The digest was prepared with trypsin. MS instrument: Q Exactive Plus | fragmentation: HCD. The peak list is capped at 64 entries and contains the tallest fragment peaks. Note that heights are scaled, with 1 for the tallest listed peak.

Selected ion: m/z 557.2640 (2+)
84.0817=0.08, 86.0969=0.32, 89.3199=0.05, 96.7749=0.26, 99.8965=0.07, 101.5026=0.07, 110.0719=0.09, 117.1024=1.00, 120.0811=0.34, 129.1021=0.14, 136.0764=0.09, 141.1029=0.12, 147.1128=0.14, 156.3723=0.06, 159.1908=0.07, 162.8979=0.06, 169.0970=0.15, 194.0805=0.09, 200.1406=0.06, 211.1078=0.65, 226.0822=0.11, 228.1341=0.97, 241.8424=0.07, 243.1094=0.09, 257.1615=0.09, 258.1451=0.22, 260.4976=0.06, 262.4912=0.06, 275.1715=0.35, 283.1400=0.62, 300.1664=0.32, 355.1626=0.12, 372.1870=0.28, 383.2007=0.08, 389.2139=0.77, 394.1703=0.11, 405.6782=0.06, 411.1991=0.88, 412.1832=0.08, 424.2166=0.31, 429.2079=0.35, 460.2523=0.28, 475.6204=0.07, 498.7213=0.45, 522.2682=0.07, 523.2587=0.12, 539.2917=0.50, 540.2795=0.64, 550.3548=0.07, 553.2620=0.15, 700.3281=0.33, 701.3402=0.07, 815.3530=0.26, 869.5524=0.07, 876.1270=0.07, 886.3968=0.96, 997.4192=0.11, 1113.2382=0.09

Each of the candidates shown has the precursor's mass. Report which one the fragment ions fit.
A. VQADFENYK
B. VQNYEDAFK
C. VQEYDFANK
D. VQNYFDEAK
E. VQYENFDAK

A; VQADFENYK. The b and y ions that match come to 7 for A, 3 for B, 3 for C, 3 for D and 3 for E.

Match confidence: secure
Assignments: {"84.08": "imm(K-NH3)", "120.08": "imm(F)", "129.10": "y1-H2O", "136.08": "imm(Y)", "147.11": "y1", "200.14": "a2", "211.11": "b2-NH3", "228.13": "b2", "424.22": "y3", "498.72": "y8-H2O++", "553.26": "y4", "700.33": "y5", "815.35": "y6", "886.40": "y7", "997.42": "y8-NH3"}